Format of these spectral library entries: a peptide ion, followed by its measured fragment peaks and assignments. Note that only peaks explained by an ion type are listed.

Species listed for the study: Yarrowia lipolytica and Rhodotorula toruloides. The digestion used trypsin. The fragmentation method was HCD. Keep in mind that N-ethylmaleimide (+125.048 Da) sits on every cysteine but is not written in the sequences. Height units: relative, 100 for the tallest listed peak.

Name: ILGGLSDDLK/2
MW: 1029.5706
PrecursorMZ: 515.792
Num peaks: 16
147.113 2 y1
199.180 45 a2
227.175 16 b2
228.134 1 int. LGG
260.197 5 y2
313.223 1 a4
341.218 2 b4
375.225 2 y3
459.251 4 y9++
490.252 1 y4
577.283 6 y5
690.365 3 y6
747.389 6 y7
786.401 1 y8-H2O
804.410 100 y8
917.493 22 y9
ID confidence: almost certain

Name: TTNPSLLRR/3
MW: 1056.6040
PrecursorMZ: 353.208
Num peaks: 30
112.086 3 immonium R-NH3
175.106 15 a2
175.118 15 y1
184.107 2 int. NP-CO
185.091 9 b2-H2O
198.087 2 int. TN-H2O
203.102 7 b2
212.102 2 int. NP
216.097 4 int. TN
247.828 2 y6+++
279.197 2 y4++
314.193 4 y2-NH3
322.713 7 y5++
362.234 5 y6-H2O++
362.726 16 y6-NH3++
371.239 100 y6++
419.256 4 y7-H2O++
419.748 17 y7-NH3++
427.277 6 y3-NH3
428.261 79 y7++
444.303 3 y3
469.780 4 y8-H2O++
478.785 39 y8++
540.362 7 y4-NH3
557.388 5 y4
567.361 5 int. PSLLR
627.393 11 y5-NH3
644.420 6 y5
724.444 7 y6-NH3
741.473 5 y6
ID confidence: almost certain

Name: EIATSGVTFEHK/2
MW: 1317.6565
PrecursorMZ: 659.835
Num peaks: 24
147.113 5 y1
215.138 100 a2
225.123 12 b2-H2O
243.133 32 b2
266.161 10 y2-H2O
284.171 25 y2
296.159 13 b3-H2O
314.170 10 b3
397.208 18 b4-H2O
413.211 8 y3
452.730 14 y8++
503.254 21 y9++
529.767 9 y10-H2O++
538.773 21 y10++
560.283 13 y4
650.831 47 precursor-H2O++
760.397 14 y6
817.419 48 y7
886.446 8 y8-H2O
904.451 87 y8
987.481 7 y9-H2O
1005.499 62 y9
1058.528 10 y10-H2O
1076.535 94 y10
ID confidence: almost certain

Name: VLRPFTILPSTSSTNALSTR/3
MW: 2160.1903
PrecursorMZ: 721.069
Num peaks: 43
157.096 3 int. PS-CO
167.081 2 int. PS-H2O
175.118 2 y1
185.091 5 int. PS
215.138 2 int. TI
268.128 6 int. PST-H2O
276.166 2 y2
286.139 2 int. PST
357.718 2 b6++
363.198 10 y3
369.259 3 b3
373.173 2 int. PSTS
405.254 5 b7-H2O++
414.260 6 b7++
470.802 8 b8++
476.282 7 y4
510.260 3 y10-H2O++
519.329 2 b9++
547.320 6 y5
602.302 7 y12-H2O++
602.794 2 y12-NH3++
611.307 55 y12++
613.375 2 b5
647.881 3 b12-H2O++
661.363 11 y6
667.850 8 y13++
696.420 5 b6-H2O
714.430 18 b6
762.410 14 y7
799.517 8 a7
827.513 62 b7
843.466 4 b16++
849.441 19 y8
912.603 15 a8
936.474 24 y9
940.596 100 b8
1037.521 17 y10
1124.560 15 y11
1203.595 8 y12-H2O
1204.584 3 y12-NH3
1221.606 57 y12
1225.727 2 b11
1312.756 2 b12
ID confidence: almost certain

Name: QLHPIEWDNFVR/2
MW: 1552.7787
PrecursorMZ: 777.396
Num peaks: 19
110.070 16 immonium H
120.079 2 immonium F
175.118 5 y1
214.153 3 a2
224.137 5 b2-H2O
235.118 3 int. HP
361.197 13 b3-H2O
362.181 11 b3-NH3
379.208 26 b3
535.299 7 y4
588.297 8 y9++
647.819 13 y10-H2O++
656.825 32 y10++
768.391 51 precursor-H2O++
836.401 12 y6
965.445 9 y7
1078.536 12 y8
1175.584 100 y9
1312.645 12 y10
ID confidence: almost certain

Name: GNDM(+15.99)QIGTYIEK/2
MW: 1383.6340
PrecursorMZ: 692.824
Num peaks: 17
129.101 18 y1-H2O
130.086 12 y1-NH3
136.075 8 immonium Y
147.112 17 y1
172.071 11 b2
258.145 15 y2-H2O
276.154 18 y2
287.098 18 b3
389.238 24 y3
434.133 15 b4
552.305 14 y4
653.344 15 y5
660.827 14 precursor-CH4SO++
710.372 100 y6
823.456 64 y7
934.484 18 y8-NH3
951.510 19 y8
ID confidence: almost certain